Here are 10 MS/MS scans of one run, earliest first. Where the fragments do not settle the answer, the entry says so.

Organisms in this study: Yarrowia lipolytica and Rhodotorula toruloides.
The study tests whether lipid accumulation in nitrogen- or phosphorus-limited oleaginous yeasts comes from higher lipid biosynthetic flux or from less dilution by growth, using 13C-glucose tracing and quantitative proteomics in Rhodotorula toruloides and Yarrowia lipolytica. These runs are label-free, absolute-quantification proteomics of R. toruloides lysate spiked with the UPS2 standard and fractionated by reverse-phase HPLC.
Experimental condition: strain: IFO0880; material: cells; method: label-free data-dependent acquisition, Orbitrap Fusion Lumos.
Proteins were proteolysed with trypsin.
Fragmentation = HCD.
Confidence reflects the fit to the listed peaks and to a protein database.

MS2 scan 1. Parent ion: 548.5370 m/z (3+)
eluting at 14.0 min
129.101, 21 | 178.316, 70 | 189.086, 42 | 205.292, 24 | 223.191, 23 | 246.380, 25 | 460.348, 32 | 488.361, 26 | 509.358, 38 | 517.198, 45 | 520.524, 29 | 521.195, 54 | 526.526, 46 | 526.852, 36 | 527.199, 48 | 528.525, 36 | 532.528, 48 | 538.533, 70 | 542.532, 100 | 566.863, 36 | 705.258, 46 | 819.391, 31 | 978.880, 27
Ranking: unassigned

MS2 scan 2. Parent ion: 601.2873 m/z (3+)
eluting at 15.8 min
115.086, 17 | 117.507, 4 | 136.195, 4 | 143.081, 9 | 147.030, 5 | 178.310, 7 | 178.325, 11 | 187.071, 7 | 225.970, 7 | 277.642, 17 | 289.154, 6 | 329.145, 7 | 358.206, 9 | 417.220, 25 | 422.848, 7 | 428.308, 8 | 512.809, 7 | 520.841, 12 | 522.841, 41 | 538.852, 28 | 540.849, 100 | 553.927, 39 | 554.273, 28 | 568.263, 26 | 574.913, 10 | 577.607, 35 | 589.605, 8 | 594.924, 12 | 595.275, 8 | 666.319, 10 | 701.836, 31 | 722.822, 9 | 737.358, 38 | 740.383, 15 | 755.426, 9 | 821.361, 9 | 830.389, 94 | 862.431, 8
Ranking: unassigned

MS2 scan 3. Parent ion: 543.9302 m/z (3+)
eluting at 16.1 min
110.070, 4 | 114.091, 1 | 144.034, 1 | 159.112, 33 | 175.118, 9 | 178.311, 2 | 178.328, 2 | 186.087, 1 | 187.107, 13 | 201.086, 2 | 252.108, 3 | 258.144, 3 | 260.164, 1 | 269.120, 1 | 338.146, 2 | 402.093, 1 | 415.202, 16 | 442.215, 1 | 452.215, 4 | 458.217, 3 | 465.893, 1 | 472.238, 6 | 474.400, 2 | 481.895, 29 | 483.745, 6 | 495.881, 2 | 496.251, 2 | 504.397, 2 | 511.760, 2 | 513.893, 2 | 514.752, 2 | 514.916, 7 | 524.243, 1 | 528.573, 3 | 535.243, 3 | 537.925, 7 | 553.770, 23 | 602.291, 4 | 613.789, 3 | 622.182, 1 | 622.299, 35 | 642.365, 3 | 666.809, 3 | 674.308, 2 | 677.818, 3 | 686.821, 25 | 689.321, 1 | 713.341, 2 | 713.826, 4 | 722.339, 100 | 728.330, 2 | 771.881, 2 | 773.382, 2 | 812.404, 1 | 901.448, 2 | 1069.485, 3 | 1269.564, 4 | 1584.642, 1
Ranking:
1) SVAEHYNARPNTDR [very likely]
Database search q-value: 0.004
Marked peaks: [(722.339, "y(12)++"), (622.299, "y(10)++"), (159.112, "a(2)+"), (481.895, "y(12)+++"), (686.821, "y(11)++"), (553.770, "y(9)++"), (187.107, "b(2)+"), (175.118, "y(1)+"), (537.925, "parent-H2O+++"), (514.916, "y(13)+++"), (472.238, "y(8)++"), (713.826, "y(12)-NH3++"), (602.291, "y(5)+"), (110.070, "immonium H"), (458.217, "y(11)+++"), (258.144, "b(3)+"), (677.818, "y(11)-H2O++"), (613.789, "y(10)-NH3++"), (338.146, "int AEH"), (771.881, "y(13)++"), (713.341, "y(12)-H2O++"), (728.330, "b(13)++"), (201.086, "int AE"), (514.752, "b(9)++"), (496.251, "a(5)+"), (524.243, "b(5)+"), (812.404, "y(7)-NH3+"), (186.087, "int NA")]

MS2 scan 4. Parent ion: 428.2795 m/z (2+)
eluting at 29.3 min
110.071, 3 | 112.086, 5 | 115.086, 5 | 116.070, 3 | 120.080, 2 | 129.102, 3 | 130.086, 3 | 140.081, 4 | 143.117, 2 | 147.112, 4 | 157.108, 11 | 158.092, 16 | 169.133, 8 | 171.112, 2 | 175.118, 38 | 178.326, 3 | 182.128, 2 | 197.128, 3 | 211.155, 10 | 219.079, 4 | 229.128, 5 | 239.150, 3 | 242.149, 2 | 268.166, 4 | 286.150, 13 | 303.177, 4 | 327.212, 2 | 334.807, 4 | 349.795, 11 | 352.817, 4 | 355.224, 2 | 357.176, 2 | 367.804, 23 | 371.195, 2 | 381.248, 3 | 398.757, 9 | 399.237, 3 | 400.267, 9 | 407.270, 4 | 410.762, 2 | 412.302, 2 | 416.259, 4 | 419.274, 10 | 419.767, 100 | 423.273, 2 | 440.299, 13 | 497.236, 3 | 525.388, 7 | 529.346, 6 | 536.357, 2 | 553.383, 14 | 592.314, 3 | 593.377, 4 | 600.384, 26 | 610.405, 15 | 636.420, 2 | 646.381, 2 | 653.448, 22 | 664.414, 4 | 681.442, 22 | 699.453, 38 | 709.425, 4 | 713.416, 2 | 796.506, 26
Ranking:
1) RVALIGAR [very likely]
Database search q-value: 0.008
Marked peaks: [(419.767, "parent-NH3++"), (699.453, "y(7)+"), (175.118, "y(1)+"), (600.384, "y(6)+"), (653.448, "a(7)+"), (681.442, "b(7)+"), (158.092, "y(1)-NH3+"), (610.405, "b(6)+"), (553.383, "b(5)+"), (440.299, "b(4)+"), (286.150, "y(3)-NH3+"), (157.108, "y(1)-H2O+"), (419.274, "parent-H2O++"), (525.388, "a(5)+"), (529.346, "y(5)+"), (112.086, "immonium R-NH3"), (229.128, "y(2)-NH3+"), (593.377, "b(6)-NH3+"), (416.259, "y(4)+"), (303.177, "y(3)+"), (664.414, "b(7)-NH3+"), (239.150, "b(2)-NH3+"), (399.237, "y(4)-NH3+"), (143.117, "int VA-CO"), (327.212, "b(3)+"), (423.273, "b(4)-NH3+"), (412.302, "a(4)+"), (171.112, "int VA"), (242.149, "int IGA"), (536.357, "b(5)-NH3+")]

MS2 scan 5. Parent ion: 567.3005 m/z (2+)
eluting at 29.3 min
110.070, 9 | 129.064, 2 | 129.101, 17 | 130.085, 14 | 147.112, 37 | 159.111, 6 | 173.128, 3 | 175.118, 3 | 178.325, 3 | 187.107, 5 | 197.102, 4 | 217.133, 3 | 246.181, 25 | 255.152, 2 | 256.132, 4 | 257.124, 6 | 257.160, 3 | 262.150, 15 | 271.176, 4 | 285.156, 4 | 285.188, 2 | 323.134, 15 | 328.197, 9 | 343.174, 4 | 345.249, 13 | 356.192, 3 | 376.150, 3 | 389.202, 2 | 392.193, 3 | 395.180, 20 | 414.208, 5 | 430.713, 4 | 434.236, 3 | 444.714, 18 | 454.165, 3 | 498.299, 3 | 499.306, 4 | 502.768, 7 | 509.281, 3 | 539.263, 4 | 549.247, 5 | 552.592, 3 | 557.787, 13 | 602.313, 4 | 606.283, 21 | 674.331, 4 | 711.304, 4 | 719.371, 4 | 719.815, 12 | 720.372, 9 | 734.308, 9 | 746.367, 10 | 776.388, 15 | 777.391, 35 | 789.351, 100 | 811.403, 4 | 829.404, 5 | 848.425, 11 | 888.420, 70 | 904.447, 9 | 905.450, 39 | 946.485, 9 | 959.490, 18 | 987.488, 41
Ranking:
1) GREAPYDVVK [very likely]
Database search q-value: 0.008
Marked peaks: [(789.351, "b(7)+"), (888.420, "b(8)+"), (987.488, "b(9)+"), (147.112, "y(1)+"), (246.181, "y(2)+"), (395.180, "b(7)++"), (959.490, "a(9)+"), (444.714, "b(8)++"), (129.101, "y(1)-H2O+"), (130.085, "y(1)-NH3+"), (345.249, "y(3)+"), (414.208, "b(4)+"), (674.331, "b(6)+"), (343.174, "b(3)+"), (256.132, "b(5)++"), (197.102, "b(2)-NH3+"), (376.150, "int PYD")]

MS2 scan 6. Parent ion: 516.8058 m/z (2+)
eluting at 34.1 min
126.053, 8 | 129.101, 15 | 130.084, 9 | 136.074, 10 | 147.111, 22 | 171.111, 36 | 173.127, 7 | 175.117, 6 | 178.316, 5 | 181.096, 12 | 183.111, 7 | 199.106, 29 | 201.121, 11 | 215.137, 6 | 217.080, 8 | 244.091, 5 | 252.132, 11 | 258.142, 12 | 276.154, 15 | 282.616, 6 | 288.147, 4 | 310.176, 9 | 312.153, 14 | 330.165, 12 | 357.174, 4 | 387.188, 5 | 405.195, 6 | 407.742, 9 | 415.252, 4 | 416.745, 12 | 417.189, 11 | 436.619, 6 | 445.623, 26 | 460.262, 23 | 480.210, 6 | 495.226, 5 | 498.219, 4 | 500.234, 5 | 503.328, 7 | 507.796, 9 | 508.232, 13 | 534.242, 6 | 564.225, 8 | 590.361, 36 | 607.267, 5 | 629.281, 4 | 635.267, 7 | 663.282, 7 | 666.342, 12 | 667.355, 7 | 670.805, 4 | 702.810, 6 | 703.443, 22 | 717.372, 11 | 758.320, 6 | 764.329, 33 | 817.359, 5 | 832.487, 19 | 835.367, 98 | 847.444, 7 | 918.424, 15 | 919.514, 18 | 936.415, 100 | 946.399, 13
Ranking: no confident match

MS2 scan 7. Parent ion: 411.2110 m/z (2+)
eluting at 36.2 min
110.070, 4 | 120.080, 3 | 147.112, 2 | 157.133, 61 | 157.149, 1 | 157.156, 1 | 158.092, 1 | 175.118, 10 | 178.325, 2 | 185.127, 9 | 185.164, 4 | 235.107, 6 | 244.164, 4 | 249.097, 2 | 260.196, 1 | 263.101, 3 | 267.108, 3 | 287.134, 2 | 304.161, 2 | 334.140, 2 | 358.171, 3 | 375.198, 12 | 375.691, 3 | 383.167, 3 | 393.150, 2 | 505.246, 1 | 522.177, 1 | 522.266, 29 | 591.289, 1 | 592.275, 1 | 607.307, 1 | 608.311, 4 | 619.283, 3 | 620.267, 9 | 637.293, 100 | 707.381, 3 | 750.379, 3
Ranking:
1) ALDFAER [very likely]
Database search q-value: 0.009
Marked peaks: [(637.293, "y(5)+"), (157.133, "a(2)+"), (522.266, "y(4)+"), (375.198, "y(3)+"), (175.118, "y(1)+"), (185.127, "b(2)+"), (620.267, "y(5)-NH3+"), (235.107, "int DF-CO"), (263.101, "int DF"), (750.379, "y(6)+"), (120.080, "immonium F"), (619.283, "y(5)-H2O+"), (375.691, "y(6)++"), (358.171, "y(3)-NH3+"), (287.134, "y(2)-NH3+"), (304.161, "y(2)+"), (334.140, "int DFA"), (158.092, "y(1)-NH3+")]

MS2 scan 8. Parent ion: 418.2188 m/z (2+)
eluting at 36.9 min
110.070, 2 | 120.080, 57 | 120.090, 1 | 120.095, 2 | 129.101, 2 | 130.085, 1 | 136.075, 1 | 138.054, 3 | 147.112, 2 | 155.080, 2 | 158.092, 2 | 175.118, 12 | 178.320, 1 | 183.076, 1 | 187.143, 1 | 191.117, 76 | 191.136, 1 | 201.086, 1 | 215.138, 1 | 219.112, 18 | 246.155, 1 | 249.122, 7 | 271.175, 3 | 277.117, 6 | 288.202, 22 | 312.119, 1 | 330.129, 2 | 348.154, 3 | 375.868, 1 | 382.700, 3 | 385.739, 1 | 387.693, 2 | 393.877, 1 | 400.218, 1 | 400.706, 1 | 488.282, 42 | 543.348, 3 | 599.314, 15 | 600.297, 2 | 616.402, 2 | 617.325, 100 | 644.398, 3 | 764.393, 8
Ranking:
1) AFEAELR [likely]
Marked peaks: [(617.325, "y(5)+"), (191.117, "a(2)+"), (120.080, "immonium F"), (488.282, "y(4)+"), (288.202, "y(2)+"), (219.112, "b(2)+"), (599.314, "y(5)-H2O+"), (175.118, "y(1)+"), (764.393, "y(6)+"), (249.122, "int FE-CO"), (277.117, "int FE"), (271.175, "y(2)-NH3+"), (382.700, "y(6)++"), (348.154, "b(3)+"), (158.092, "y(1)-NH3+"), (330.129, "int EAE"), (600.297, "y(5)-NH3+"), (183.076, "int EA-H2O"), (201.086, "int EA"), (312.119, "int EAE-H2O"), (400.218, "y(3)-NH3+")]

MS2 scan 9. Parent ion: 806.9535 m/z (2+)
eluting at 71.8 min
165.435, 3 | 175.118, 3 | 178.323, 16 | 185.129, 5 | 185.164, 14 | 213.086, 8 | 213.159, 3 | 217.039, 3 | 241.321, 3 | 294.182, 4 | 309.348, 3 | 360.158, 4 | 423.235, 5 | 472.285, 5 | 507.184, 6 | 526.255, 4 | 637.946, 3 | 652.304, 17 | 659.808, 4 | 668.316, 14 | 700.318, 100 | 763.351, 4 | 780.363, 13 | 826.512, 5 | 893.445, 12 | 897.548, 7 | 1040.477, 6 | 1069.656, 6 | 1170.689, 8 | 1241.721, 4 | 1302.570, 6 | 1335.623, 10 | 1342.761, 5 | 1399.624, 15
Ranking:
1) GAAATATTAAGLLAPLSR [very likely]
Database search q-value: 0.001
Marked peaks: [(1170.689, "y(12)+"), (897.548, "y(9)+"), (472.285, "y(4)+"), (826.512, "y(8)+"), (1342.761, "y(14)+"), (526.255, "b(7)-H2O+"), (1241.721, "y(13)+"), (175.118, "y(1)+")]
Looks chimeric with: VIPDFM[+15.9949]LQGGDFTR (2+, m/z 806.39): b(2)+ 213.159, y(3)+ 423.235, y(6)+ 652.304, y(7)+ 780.363, y(8)+ 893.445, y(9)+ 1040.477, y(11)+ 1302.570, y(12)+ 1399.624

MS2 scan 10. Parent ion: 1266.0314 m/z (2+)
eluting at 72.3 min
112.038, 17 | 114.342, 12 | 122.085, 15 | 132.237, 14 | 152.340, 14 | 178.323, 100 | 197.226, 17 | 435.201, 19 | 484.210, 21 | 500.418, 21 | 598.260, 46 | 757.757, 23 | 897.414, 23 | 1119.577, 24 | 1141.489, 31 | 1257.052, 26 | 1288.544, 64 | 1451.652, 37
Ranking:
1) TAQEATYEDAYFDEDAIYMER [very likely]
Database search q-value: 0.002
Marked peaks: [(1288.544, "y(10)+"), (598.260, "y(4)+"), (1141.489, "y(9)+"), (897.414, "y(7)+"), (484.210, "b(5)-NH3+"), (435.201, "y(3)+")]